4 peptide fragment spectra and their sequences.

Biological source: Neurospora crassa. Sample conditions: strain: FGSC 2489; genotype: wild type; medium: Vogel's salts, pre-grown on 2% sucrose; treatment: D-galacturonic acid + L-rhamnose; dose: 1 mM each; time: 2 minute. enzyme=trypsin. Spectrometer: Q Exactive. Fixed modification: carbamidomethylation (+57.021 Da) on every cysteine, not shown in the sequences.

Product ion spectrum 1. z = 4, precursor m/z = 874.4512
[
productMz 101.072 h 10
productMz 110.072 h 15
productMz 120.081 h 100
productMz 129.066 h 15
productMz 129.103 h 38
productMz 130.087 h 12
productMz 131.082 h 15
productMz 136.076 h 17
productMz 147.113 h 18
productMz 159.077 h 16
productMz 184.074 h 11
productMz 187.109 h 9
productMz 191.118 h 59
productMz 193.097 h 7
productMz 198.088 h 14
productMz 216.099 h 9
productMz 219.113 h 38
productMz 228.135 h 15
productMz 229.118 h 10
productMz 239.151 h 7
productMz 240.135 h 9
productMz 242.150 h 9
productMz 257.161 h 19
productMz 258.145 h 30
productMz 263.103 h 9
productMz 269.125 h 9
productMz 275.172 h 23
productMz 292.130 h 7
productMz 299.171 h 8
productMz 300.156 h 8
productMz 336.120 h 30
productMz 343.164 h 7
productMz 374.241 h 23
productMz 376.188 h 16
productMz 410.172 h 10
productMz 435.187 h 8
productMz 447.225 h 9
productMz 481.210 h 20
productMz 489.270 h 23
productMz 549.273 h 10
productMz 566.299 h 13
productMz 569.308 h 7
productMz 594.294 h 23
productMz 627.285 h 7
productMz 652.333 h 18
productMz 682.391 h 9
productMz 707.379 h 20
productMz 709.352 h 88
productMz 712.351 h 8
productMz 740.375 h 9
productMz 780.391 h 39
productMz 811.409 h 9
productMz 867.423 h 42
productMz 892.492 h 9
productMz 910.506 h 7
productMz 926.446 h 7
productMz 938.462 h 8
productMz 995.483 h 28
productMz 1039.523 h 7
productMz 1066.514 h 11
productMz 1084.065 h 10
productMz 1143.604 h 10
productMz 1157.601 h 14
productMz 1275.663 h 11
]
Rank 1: AFFDLLKGPTANIDAIVGHEGFLAGASAGYDVQK selected as M+2 (confidence 0.99)
Mods: none; Molecular formula: C160H242N40O48; Calculated monoisotopic mass: 3491.7725 Da
Identified fragments:
[
productMz 101.072 h 10 label immonium Q
productMz 110.072 h 15 label immonium H
productMz 120.081 h 100 label immonium F
productMz 129.066 h 15 label AG internal
productMz 129.103 h 38 label y1-H2O+
productMz 130.087 h 12 label y1-NH3+
productMz 131.082 h 15 label AS-CO internal
productMz 136.076 h 17 label immonium Y
productMz 147.113 h 18 label y1+
productMz 159.077 h 16 label AS internal
productMz 184.074 h 11 label unknown
productMz 187.109 h 9 label unknown
productMz 191.118 h 59 label a2+
productMz 193.097 h 7 label unknown
productMz 198.088 h 14 label GAS-H2O internal
productMz 216.099 h 9 label GAS internal
productMz 219.113 h 38 label b2+
productMz 228.135 h 15 label NI internal
productMz 229.118 h 10 label DL internal
productMz 239.151 h 7 label unknown
productMz 240.135 h 9 label unknown
productMz 242.150 h 9 label LAG internal
productMz 257.161 h 19 label y2-H2O+
productMz 258.145 h 30 label y2-NH3+
productMz 263.103 h 9 label FD internal
productMz 269.125 h 9 label unknown
productMz 275.172 h 23 label y2+
productMz 292.130 h 7 label AGY internal
productMz 299.171 h 8 label ANI internal
productMz 300.156 h 8 label IDA internal
productMz 336.120 h 30 label GYD internal
productMz 343.164 h 7 label NID internal
productMz 374.241 h 23 label y3+
productMz 376.188 h 16 label FDL internal
productMz 410.172 h 10 label FFD internal
productMz 435.187 h 8 label GYDV internal
productMz 447.225 h 9 label EGFL internal
productMz 481.210 h 20 label b4+
productMz 489.270 h 23 label y4+
productMz 549.273 h 10 label unknown
productMz 566.299 h 13 label a5+
productMz 569.308 h 7 label unknown
productMz 594.294 h 23 label b5+
productMz 627.285 h 7 label unknown
productMz 652.333 h 18 label y5+
productMz 682.391 h 9 label unknown
productMz 707.379 h 20 label b6+
productMz 709.352 h 88 label y6+
productMz 712.351 h 8 label unknown
productMz 740.375 h 9 label unknown
productMz 780.391 h 39 label y7+
productMz 811.409 h 9 label unknown
productMz 867.423 h 42 label y8+
productMz 892.492 h 9 label b8+
productMz 910.506 h 7 label unknown
productMz 926.446 h 7 label unknown
productMz 938.462 h 8 label y9+
productMz 995.483 h 28 label y10+
productMz 1039.523 h 7 label unknown
productMz 1066.514 h 11 label y11+
productMz 1084.065 h 10 label b21++
productMz 1143.604 h 10 label unknown
productMz 1157.601 h 14 label b22++
productMz 1275.663 h 11 label unknown
]

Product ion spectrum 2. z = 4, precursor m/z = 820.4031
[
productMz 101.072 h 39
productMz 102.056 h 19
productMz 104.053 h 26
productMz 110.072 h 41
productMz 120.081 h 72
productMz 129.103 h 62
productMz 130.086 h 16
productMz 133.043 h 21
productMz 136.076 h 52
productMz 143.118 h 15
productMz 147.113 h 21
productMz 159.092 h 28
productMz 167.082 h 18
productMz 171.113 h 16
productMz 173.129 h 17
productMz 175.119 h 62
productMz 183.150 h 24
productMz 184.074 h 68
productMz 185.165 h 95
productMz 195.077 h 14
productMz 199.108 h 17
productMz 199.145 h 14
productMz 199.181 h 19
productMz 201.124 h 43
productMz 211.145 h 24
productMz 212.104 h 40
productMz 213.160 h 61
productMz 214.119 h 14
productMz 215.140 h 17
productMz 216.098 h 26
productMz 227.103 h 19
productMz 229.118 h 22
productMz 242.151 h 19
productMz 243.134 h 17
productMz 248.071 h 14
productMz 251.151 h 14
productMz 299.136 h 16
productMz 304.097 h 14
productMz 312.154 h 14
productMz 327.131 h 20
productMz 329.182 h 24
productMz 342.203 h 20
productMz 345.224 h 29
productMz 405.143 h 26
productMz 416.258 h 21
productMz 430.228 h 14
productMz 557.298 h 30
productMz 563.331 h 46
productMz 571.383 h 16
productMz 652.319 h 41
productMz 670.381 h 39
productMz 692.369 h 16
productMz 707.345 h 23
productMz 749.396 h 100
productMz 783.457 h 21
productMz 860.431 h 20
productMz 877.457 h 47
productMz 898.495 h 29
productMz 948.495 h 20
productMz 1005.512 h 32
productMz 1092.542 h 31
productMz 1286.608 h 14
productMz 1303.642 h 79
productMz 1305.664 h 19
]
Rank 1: VLESQLIDITGMDACSLQPNSGAQGEFAGLR selected as M+1 (confidence 0.98)
Mods: only the fixed ones; Molecular formula: C138H225N39O49S2; Calculated monoisotopic mass: 3276.5755 Da
Identified fragments:
[
productMz 101.072 h 39 label immonium Q
productMz 102.056 h 19 label immonium E
productMz 104.053 h 26 label immonium M
productMz 110.072 h 41 label unknown
productMz 120.081 h 72 label immonium F
productMz 129.103 h 62 label unknown
productMz 130.086 h 16 label unknown
productMz 133.043 h 21 label immonium C(cam)
productMz 136.076 h 52 label unknown
productMz 143.118 h 15 label GL-CO internal
productMz 147.113 h 21 label unknown
productMz 159.092 h 28 label unknown
productMz 167.082 h 18 label unknown
productMz 171.113 h 16 label GL internal
productMz 173.129 h 17 label SL-CO internal
productMz 175.119 h 62 label y1+
productMz 183.150 h 24 label unknown
productMz 184.074 h 68 label unknown
productMz 185.165 h 95 label a2+
productMz 195.077 h 14 label unknown
productMz 199.108 h 17 label unknown
productMz 199.145 h 14 label unknown
productMz 199.181 h 19 label unknown
productMz 201.124 h 43 label SL internal
productMz 211.145 h 24 label unknown
productMz 212.104 h 40 label PN internal
productMz 213.160 h 61 label b2+
productMz 214.119 h 14 label unknown
productMz 215.140 h 17 label IT internal
productMz 216.098 h 26 label SQ internal
productMz 227.103 h 19 label unknown
productMz 229.118 h 22 label ID internal
productMz 242.151 h 19 label QL internal
productMz 243.134 h 17 label LE internal
productMz 248.071 h 14 label CS internal
productMz 251.151 h 14 label unknown
productMz 299.136 h 16 label PNS internal
productMz 304.097 h 14 label GMD internal
productMz 312.154 h 14 label unknown
productMz 327.131 h 20 label unknown
productMz 329.182 h 24 label SQL internal
productMz 342.203 h 20 label b3+
productMz 345.224 h 29 label y3+
productMz 405.143 h 26 label TGMD internal
productMz 416.258 h 21 label y4+
productMz 430.228 h 14 label y8-H2O++
productMz 557.298 h 30 label b5+
productMz 563.331 h 46 label y5+
productMz 571.383 h 16 label unknown
productMz 652.319 h 41 label y13++
productMz 670.381 h 39 label b6+
productMz 692.369 h 16 label y6+
productMz 707.345 h 23 label y14-H2O++
productMz 749.396 h 100 label y7+
productMz 783.457 h 21 label b7+
productMz 860.431 h 20 label y8-NH3+
productMz 877.457 h 47 label y8+
productMz 898.495 h 29 label b8+
productMz 948.495 h 20 label y9+
productMz 1005.512 h 32 label y10+
productMz 1092.542 h 31 label y11+
productMz 1286.608 h 14 label y13-NH3+
productMz 1303.642 h 79 label y13+
productMz 1305.664 h 19 label unknown
]

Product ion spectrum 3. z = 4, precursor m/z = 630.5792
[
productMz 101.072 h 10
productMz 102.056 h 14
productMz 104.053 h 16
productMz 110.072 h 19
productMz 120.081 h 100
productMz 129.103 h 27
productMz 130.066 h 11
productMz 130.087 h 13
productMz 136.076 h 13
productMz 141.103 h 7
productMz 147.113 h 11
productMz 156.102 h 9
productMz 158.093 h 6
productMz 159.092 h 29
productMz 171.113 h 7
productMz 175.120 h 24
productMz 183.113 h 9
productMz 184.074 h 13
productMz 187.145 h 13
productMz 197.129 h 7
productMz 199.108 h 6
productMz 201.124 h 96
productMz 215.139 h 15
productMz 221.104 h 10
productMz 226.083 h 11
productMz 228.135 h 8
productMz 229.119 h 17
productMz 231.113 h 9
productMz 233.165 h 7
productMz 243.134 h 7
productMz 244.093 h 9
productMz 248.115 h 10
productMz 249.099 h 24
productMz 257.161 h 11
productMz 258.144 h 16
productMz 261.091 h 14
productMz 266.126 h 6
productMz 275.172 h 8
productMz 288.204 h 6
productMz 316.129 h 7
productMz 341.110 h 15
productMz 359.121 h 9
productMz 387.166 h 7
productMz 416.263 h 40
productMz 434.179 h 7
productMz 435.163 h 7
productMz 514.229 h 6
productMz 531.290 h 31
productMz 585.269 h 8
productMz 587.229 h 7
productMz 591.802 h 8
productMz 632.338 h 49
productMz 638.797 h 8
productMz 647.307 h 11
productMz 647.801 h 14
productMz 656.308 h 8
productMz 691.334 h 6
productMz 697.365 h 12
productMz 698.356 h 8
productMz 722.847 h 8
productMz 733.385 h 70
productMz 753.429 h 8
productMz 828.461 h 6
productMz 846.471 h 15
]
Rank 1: QHADKFPTWEALFTLTTDQLR selected as M+1 (confidence 0.90)
Mods: none; Molecular formula: C115H172N30O34; Calculated monoisotopic mass: 2517.2652 Da
Identified fragments:
[
productMz 101.072 h 10 label a1+
productMz 102.056 h 14 label immonium E
productMz 104.053 h 16 label unknown
productMz 110.072 h 19 label immonium H
productMz 120.081 h 100 label immonium F
productMz 129.103 h 27 label unknown
productMz 130.066 h 11 label unknown
productMz 130.087 h 13 label unknown
productMz 136.076 h 13 label unknown
productMz 141.103 h 7 label unknown
productMz 147.113 h 11 label unknown
productMz 156.102 h 9 label unknown
productMz 158.093 h 6 label y1-NH3+
productMz 159.092 h 29 label immonium W
productMz 171.113 h 7 label PT-CO internal
productMz 175.120 h 24 label y1+
productMz 183.113 h 9 label unknown
productMz 184.074 h 13 label unknown
productMz 187.145 h 13 label TL-CO internal
productMz 197.129 h 7 label TL-H2O internal
productMz 199.108 h 6 label PT internal
productMz 201.124 h 96 label unknown
productMz 215.139 h 15 label TL internal
productMz 221.104 h 10 label unknown
productMz 226.083 h 11 label unknown
productMz 228.135 h 8 label unknown
productMz 229.119 h 17 label unknown
productMz 231.113 h 9 label unknown
productMz 233.165 h 7 label unknown
productMz 243.134 h 7 label unknown
productMz 244.093 h 9 label DQ internal
productMz 248.115 h 10 label b2-H2O+
productMz 249.099 h 24 label b2-NH3+
productMz 257.161 h 11 label unknown
productMz 258.144 h 16 label unknown
productMz 261.091 h 14 label unknown
productMz 266.126 h 6 label b2+
productMz 275.172 h 8 label unknown
productMz 288.204 h 6 label y2+
productMz 316.129 h 7 label WE internal
productMz 341.110 h 15 label unknown
productMz 359.121 h 9 label unknown
productMz 387.166 h 7 label WEA internal
productMz 416.263 h 40 label y3+
productMz 434.179 h 7 label b4-H2O+
productMz 435.163 h 7 label b4-NH3+
productMz 514.229 h 6 label PTWE internal
productMz 531.290 h 31 label y4+
productMz 585.269 h 8 label PTWEA internal
productMz 587.229 h 7 label unknown
productMz 591.802 h 8 label unknown
productMz 632.338 h 49 label y5+
productMz 638.797 h 8 label unknown
productMz 647.307 h 11 label b11-H2O++
productMz 647.801 h 14 label b11-NH3++
productMz 656.308 h 8 label b11++
productMz 691.334 h 6 label unknown
productMz 697.365 h 12 label unknown
productMz 698.356 h 8 label PTWEAL internal
productMz 722.847 h 8 label unknown
productMz 733.385 h 70 label y6+
productMz 753.429 h 8 label unknown
productMz 828.461 h 6 label y7-H2O+
productMz 846.471 h 15 label y7+
]

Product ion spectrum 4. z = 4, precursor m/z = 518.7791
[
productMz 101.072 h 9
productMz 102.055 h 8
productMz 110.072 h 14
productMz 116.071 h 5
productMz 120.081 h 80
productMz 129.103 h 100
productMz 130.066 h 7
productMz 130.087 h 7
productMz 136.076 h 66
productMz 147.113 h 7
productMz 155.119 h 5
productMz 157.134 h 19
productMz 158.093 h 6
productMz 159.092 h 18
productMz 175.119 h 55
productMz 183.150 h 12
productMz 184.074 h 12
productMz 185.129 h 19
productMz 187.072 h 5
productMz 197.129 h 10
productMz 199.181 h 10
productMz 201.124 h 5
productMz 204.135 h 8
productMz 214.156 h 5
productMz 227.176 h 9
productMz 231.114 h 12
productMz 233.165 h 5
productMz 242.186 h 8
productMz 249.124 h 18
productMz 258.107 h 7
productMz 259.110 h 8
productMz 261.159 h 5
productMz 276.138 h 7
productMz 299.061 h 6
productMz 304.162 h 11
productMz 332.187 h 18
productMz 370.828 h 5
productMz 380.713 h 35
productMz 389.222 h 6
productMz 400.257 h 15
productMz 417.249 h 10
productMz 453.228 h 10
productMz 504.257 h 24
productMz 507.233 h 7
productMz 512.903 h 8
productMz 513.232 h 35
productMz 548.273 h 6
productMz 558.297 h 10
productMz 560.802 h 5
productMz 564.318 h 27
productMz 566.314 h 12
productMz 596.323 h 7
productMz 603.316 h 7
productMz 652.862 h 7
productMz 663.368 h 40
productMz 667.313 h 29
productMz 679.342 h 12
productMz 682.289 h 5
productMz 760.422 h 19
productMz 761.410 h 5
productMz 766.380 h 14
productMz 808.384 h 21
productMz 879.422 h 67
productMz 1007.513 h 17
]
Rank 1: M(ox)KLDYVLALKAEDFLER selected as M+2 (confidence 0.99)
Mods: oxidation on M1; Molecular formula: C94H152N22O28S; Calculated monoisotopic mass: 2069.0867 Da
Identified fragments:
[
productMz 101.072 h 9 label unknown
productMz 102.055 h 8 label immonium E
productMz 110.072 h 14 label unknown
productMz 116.071 h 5 label unknown
productMz 120.081 h 80 label immonium F
productMz 129.103 h 100 label unknown
productMz 130.066 h 7 label unknown
productMz 130.087 h 7 label unknown
productMz 136.076 h 66 label immonium Y
productMz 147.113 h 7 label unknown
productMz 155.119 h 5 label unknown
productMz 157.134 h 19 label LA-CO internal
productMz 158.093 h 6 label y1-NH3+
productMz 159.092 h 18 label unknown
productMz 175.119 h 55 label y1+
productMz 183.150 h 12 label unknown
productMz 184.074 h 12 label unknown
productMz 185.129 h 19 label LA internal
productMz 187.072 h 5 label unknown
productMz 197.129 h 10 label unknown
productMz 199.181 h 10 label unknown
productMz 201.124 h 5 label unknown
productMz 204.135 h 8 label unknown
productMz 214.156 h 5 label unknown
productMz 227.176 h 9 label unknown
productMz 231.114 h 12 label unknown
productMz 233.165 h 5 label FL-CO internal
productMz 242.186 h 8 label KL internal
productMz 249.124 h 18 label unknown
productMz 258.107 h 7 label unknown
productMz 259.110 h 8 label b2-NH3+
productMz 261.159 h 5 label FL internal
productMz 276.138 h 7 label b2+
productMz 299.061 h 6 label unknown
productMz 304.162 h 11 label y2+
productMz 332.187 h 18 label unknown
productMz 370.828 h 5 label unknown
productMz 380.713 h 35 label unknown
productMz 389.222 h 6 label b3+
productMz 400.257 h 15 label unknown
productMz 417.249 h 10 label y3+
productMz 453.228 h 10 label unknown
productMz 504.257 h 24 label unknown
productMz 507.233 h 7 label unknown
productMz 512.903 h 8 label unknown
productMz 513.232 h 35 label unknown
productMz 548.273 h 6 label unknown
productMz 558.297 h 10 label unknown
productMz 560.802 h 5 label y9++
productMz 564.318 h 27 label y4+
productMz 566.314 h 12 label unknown
productMz 596.323 h 7 label y10++
productMz 603.316 h 7 label b5-CH4SO+
productMz 652.862 h 7 label y11++
productMz 663.368 h 40 label unknown
productMz 667.313 h 29 label b5+
productMz 679.342 h 12 label y5+
productMz 682.289 h 5 label unknown
productMz 760.422 h 19 label unknown
productMz 761.410 h 5 label unknown
productMz 766.380 h 14 label b6+
productMz 808.384 h 21 label y6+
productMz 879.422 h 67 label y7+
productMz 1007.513 h 17 label y8+
]